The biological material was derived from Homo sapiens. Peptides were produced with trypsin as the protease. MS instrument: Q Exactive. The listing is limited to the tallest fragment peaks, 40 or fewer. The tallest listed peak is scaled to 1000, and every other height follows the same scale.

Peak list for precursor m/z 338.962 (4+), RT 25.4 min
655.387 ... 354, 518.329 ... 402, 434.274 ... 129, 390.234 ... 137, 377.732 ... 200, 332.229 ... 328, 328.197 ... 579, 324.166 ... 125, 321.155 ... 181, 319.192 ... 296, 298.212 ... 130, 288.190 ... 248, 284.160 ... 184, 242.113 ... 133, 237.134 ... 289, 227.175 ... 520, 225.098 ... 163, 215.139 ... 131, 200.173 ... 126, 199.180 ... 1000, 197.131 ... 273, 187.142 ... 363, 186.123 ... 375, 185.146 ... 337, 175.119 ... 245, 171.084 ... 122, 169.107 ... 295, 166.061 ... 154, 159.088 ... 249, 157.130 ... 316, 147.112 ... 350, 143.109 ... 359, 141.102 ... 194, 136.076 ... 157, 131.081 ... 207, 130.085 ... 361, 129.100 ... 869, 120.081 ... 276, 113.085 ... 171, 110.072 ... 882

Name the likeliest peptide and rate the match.
1. LLASTLVHSVK[+57.0215]K 0.90

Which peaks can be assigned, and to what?
- 110.072: Imm-H
- 130.085: y1-NH3
- 147.112: y1
- 187.142: internal TL-CO
- 199.180: a2
- 215.139: internal TL
- 225.098: internal HS
- 227.175: b2
- 237.134: internal VH
- 298.212: b3
- 319.192: y5-H2O^2+
- 324.166: internal VHS
- 328.197: y5^2+
- 332.229: y2
- 377.732: y6^2+
- 434.274: y7^2+
- 518.329: y4
- 655.387: y5

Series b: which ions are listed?
b2 and b3.

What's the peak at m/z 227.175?
The peak at m/z 227.175 comes from b2, that is, the first 2 residues (LL), charge 1+.

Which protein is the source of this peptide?
Bcl-2-associated transcription factor 1 (BCLAF1, Q9NYF8), residues 570 to 581.

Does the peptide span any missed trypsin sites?
None.